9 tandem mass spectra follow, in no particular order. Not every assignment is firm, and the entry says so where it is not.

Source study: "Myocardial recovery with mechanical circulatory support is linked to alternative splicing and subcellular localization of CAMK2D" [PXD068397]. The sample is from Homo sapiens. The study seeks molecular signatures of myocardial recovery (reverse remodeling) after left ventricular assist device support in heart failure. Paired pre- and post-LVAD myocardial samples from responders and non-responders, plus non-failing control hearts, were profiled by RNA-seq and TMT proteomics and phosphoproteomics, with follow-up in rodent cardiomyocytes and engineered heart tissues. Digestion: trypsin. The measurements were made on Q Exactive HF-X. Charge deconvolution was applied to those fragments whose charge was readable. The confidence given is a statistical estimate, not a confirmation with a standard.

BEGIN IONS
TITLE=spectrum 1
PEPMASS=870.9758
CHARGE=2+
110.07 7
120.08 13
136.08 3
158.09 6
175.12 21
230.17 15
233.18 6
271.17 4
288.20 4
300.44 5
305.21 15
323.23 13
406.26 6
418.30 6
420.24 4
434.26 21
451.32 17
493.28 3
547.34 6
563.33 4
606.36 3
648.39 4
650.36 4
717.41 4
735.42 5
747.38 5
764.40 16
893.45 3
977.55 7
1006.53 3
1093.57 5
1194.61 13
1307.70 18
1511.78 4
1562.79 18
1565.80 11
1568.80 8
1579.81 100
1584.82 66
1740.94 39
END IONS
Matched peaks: [(175.12, "y1 +R"), (288.20, "y2 +L"), (563.33, "y4 +FQ"), (650.36, "y5 +S"), (764.40, "y6 +N"), (893.45, "y7 +Q(deam)"), (1006.53, "y8 +L"), (1093.57, "y9 +S"), (1194.61, "y10 +T"), (1307.70, "y11 +I"), (434.26, "b1 +(tmtpro)-E"), (547.34, "b2 +I"), (648.39, "b3 +T"), (735.42, "b4 +S"), (977.55, "b6 +LQ(deam)"), (158.09, "y1-17"), (271.17, "y2-17"), (747.38, "y6-17"), (717.41, "b4-18"), (406.26, "a1"), (1740.94, "precursor"), (120.08, "Imm-F"), (305.21, "whole tag")]
Leading candidate: (tmtpro)-EITSLQ(deam)NSFQLR [0.99]

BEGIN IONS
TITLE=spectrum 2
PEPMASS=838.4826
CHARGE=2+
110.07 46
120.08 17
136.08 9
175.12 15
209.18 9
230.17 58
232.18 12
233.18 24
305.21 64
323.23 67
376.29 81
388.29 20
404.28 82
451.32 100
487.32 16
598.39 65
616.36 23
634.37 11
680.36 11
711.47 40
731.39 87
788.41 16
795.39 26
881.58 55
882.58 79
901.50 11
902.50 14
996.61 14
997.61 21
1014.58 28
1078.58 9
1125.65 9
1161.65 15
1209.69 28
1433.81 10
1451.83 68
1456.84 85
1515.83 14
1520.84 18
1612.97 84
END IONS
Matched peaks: [(451.32, "y1 +K(tmtpro)"), (598.39, "y2 +F"), (711.47, "y3 +L"), (881.58, "y5 +GL"), (996.61, "y6 +N(deam)"), (1125.65, "y7 +E"), (404.28, "b1 +(tmtpro)-V"), (680.36, "b3 +M(ox)E"), (795.39, "b4 +N(deam)"), (1078.58, "b7 +GLL"), (487.32, "b2-64"), (616.36, "b3-64"), (731.39, "b4-64"), (788.41, "b5-64"), (901.50, "b6-64"), (1014.58, "b7-64"), (1161.65, "b8-64"), (376.29, "a1"), (120.08, "Imm-F"), (305.21, "whole tag")]
Leading candidate: (tmtpro)-VM(ox)EN(deam)GLLFK(tmtpro) [0.99]

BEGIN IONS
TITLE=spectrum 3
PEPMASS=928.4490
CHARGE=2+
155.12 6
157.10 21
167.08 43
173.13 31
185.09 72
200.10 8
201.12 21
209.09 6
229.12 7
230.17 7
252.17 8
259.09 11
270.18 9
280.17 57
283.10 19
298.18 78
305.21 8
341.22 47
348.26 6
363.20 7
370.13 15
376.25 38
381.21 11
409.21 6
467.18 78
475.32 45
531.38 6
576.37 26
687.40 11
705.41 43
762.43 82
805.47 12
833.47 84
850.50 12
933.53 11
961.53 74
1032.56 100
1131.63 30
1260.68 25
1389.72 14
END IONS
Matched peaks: [(283.10, "y2 +IC(triox)"), (370.13, "y3 +S"), (467.18, "y4 +P"), (376.25, "b1 +(tmtpro)-A"), (475.32, "b2 +V"), (576.37, "b3 +T"), (705.41, "b4 +E"), (762.43, "b5 +G"), (833.47, "b6 +A"), (961.53, "b7 +Q"), (1032.56, "b8 +A"), (1131.63, "b9 +V"), (1260.68, "b10 +E"), (1389.72, "b11 +E"), (687.40, "b4-18"), (348.26, "a1"), (805.47, "a6"), (933.53, "a7"), (157.10, "int PS-28"), (167.08, "int PS-18"), (173.13, "int VT-28"), (185.09, "int PS"), (200.10, "int AQ"), (201.12, "int VT"), (229.12, "int VE"), (259.09, "int EE"), (280.17, "int PSI-18"), (298.18, "int PSI"), (305.21, "whole tag")]
Leading candidate: (tmtpro)-AVTEGAQAVEEPSIC(triox) [0.75]

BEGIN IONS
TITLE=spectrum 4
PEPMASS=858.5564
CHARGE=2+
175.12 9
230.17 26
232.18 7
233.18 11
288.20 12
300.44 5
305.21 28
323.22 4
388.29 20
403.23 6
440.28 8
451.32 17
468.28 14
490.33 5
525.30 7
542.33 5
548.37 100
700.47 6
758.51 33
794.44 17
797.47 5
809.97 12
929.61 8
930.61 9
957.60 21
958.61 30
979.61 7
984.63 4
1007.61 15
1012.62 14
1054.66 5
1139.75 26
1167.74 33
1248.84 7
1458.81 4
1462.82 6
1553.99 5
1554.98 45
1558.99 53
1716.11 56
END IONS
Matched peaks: [(451.32, "y1 +K(tmtpro)"), (548.37, "y2 +P"), (758.51, "y4 +PI"), (468.28, "b1 +(tmtpro)-Y"), (525.30, "b2 +G"), (957.60, "b3 +K(tmtpro)"), (1054.66, "b4 +P"), (1167.74, "b5 +I"), (440.28, "a1"), (929.61, "a3"), (1139.75, "a5"), (700.47, "int GK(tmtpro)PI"), (305.21, "whole tag"), (930.61, "a3 isotope"), (958.61, "b3 isotope")]
Leading candidate: (tmtpro)-YGK(tmtpro)PIPK(tmtpro) picked at isotope +1 [0.99]

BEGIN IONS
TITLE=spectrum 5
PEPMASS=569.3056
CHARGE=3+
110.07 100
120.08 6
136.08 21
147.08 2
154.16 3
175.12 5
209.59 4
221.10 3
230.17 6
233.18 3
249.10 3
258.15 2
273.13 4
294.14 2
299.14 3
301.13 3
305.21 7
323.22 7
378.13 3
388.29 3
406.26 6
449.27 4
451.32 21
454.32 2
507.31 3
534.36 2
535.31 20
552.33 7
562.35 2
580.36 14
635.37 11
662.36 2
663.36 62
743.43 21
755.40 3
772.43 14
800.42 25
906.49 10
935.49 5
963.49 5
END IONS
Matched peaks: [(451.32, "y1 +K(tmtpro)"), (580.36, "y2 +E"), (743.43, "y3 +Y"), (906.49, "y4 +Y"), (406.26, "b1 +(tmtpro)-T"), (535.31, "b2 +Q(deam)"), (663.36, "b3 +Q"), (800.42, "b4 +H"), (963.49, "b5 +Y"), (562.35, "y2-18"), (507.31, "a2"), (635.37, "a3"), (772.43, "a4"), (935.49, "a5"), (273.13, "int HY-28"), (301.13, "int HY"), (110.07, "Imm-H"), (136.08, "Imm-Y"), (305.21, "whole tag")]
Leading candidate: (tmtpro)-TQ(deam)QHYYEK(tmtpro) [0.95]

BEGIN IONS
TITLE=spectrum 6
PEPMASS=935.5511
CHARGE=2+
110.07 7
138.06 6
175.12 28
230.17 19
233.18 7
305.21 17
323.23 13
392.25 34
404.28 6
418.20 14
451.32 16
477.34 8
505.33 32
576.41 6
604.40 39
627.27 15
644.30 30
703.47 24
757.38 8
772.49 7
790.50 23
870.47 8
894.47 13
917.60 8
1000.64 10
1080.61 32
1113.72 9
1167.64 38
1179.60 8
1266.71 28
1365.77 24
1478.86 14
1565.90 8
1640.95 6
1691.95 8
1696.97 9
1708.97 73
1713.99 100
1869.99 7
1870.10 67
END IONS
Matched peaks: [(175.12, "y1 +R"), (418.20, "y3 +NQ(deam)"), (644.30, "y5 +PE"), (757.38, "y6 +I"), (870.47, "y7 +L"), (1080.61, "y9 +PI"), (1167.64, "y10 +S"), (1266.71, "y11 +V"), (1365.77, "y12 +V"), (1478.86, "y13 +I"), (392.25, "b1 +(tmtpro)-S"), (505.33, "b2 +I"), (604.40, "b3 +V"), (703.47, "b4 +V"), (790.50, "b5 +S"), (1000.64, "b7 +PI"), (1113.72, "b8 +L"), (627.27, "y5-17"), (772.49, "b5-18"), (477.34, "a2"), (576.41, "a3"), (1870.10, "precursor"), (305.21, "whole tag")]
Leading candidate: (tmtpro)-SIVVSPILIPENQ(deam)R [0.95]; or (tmtpro)-SIVVSPILIPEN(deam)QR [0.05]

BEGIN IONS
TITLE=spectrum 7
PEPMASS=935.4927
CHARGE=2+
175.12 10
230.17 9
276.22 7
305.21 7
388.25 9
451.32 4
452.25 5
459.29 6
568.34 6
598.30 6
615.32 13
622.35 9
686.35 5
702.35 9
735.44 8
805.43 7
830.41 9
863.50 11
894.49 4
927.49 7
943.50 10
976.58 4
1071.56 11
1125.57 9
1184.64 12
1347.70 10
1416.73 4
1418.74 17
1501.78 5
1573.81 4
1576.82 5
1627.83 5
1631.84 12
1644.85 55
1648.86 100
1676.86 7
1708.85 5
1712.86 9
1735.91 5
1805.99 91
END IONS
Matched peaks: [(175.12, "y1 +R"), (615.32, "y6"), (702.35, "y7 +S"), (830.41, "y8 +Q"), (943.50, "y9 +I"), (1071.56, "y10 +Q"), (1184.64, "y11 +L"), (1347.70, "y12 +Y"), (1418.74, "y13 +A"), (452.25, "b1 +(tmtpro)-M(ox)"), (686.35, "b3 +AY"), (927.49, "b5 +LQ"), (598.30, "y6-17"), (459.29, "b2-64"), (622.35, "b3-64"), (735.44, "b4-64"), (863.50, "b5-64"), (976.58, "b6-64"), (305.21, "whole tag")]
Leading candidate: (tmtpro)-M(ox)AYLQIQSPAGQSR [0.99]

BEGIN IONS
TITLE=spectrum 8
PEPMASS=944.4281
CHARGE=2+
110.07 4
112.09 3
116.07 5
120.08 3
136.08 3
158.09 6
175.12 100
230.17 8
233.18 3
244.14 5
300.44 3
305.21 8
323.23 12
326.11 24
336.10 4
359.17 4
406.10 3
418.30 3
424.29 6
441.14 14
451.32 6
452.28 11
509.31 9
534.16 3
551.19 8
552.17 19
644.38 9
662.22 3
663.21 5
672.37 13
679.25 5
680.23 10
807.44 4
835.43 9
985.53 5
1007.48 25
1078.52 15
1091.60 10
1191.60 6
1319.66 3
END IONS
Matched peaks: [(175.12, "y1 +R"), (326.11, "y2 +C(triox)"), (441.14, "y3 +D"), (452.28, "b1 +(tmtpro)-F"), (509.31, "b2 +G"), (672.37, "b3 +Y"), (835.43, "b4 +Y"), (1007.48, "b6 +GD"), (1078.52, "b7 +A"), (1191.60, "b8 +L"), (1319.66, "b9 +Q"), (158.09, "y1-17"), (551.19, "y4-18"), (552.17, "y4-17"), (679.25, "y5-18"), (680.23, "y5-17"), (424.29, "a1"), (644.38, "a3"), (807.44, "a4"), (112.09, "Imm-R-17"), (120.08, "Imm-F"), (136.08, "Imm-Y"), (305.21, "whole tag")]
Leading candidate: (tmtpro)-FGYYGDALQQDC(triox)R [0.90]

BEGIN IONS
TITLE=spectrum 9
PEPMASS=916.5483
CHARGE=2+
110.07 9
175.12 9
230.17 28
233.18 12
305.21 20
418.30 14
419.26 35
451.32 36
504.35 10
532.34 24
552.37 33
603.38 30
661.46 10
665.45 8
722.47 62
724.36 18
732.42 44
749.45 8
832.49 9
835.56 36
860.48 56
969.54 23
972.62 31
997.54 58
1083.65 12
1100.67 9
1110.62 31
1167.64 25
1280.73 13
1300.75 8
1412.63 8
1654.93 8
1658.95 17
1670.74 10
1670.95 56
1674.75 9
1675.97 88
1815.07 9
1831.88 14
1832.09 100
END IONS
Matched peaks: [(451.32, "y1 +K(tmtpro)"), (552.37, "y2 +T"), (665.45, "y3 +L"), (722.47, "y4 +G"), (835.56, "y5 +L"), (972.62, "y6 +H"), (1100.67, "y7 +Q"), (1300.75, "y9 +AE"), (419.26, "b1 +(tmtpro)-N"), (532.34, "b2 +L"), (603.38, "b3 +A"), (732.42, "b4 +E"), (860.48, "b5 +Q"), (997.54, "b6 +H"), (1110.62, "b7 +L"), (1167.64, "b8 +G"), (1280.73, "b9 +L"), (1083.65, "y7-17"), (504.35, "a2"), (832.49, "a5"), (969.54, "a6"), (1832.09, "precursor"), (110.07, "Imm-H"), (305.21, "whole tag")]
Leading candidate: (tmtpro)-NLAEQHLGLTK(tmtpro) [0.99]